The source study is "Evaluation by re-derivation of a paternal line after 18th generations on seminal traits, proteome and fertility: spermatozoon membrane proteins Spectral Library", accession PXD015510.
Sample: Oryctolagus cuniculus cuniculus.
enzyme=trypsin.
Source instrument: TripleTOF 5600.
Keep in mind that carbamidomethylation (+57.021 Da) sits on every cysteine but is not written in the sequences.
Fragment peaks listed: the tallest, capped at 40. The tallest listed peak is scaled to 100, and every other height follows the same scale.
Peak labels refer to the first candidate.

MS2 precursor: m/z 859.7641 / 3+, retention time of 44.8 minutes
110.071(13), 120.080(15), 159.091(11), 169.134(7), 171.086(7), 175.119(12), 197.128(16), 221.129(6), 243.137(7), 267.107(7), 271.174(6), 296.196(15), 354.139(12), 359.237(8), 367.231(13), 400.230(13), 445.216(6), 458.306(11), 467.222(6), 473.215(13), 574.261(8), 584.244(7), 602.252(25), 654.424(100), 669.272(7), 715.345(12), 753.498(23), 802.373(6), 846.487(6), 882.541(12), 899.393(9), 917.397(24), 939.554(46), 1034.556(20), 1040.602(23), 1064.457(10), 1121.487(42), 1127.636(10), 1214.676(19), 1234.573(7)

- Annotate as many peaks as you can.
  immonium H	110.071
immonium F	120.080
internal VP-CO	169.134
y1	175.119
internal VP	197.128
a2	221.129
internal HE	267.107
y2-NH3	271.174
internal VPV	296.196
internal SHE	354.139
y3	359.237
internal PVVA	367.231
a4	445.216
y4	458.306
internal SHEL	467.222
b4	473.215
a5	574.261
b5-H2O	584.244
b5	602.252
y6	654.424
b6	715.345
y7	753.498
b7	802.373
y8	882.541
b8-H2O	899.393
b8	917.397
y9	939.554
y10	1040.602
b9	1064.457
b10	1121.487
y11	1127.636
y12	1214.676
b11	1234.573

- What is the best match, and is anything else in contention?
  TFSHELSDFGLESSTGEVPVVAIR
Probability correct: 99%
Close rivals: nothing close

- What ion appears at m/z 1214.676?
  m/z 1214.676 is y12: the last 12 residues (SSTGEVPVVAIR), charge 1+.

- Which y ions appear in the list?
  y1, y3, y4, y6, y7, y8, y9, y10, y11 and y12.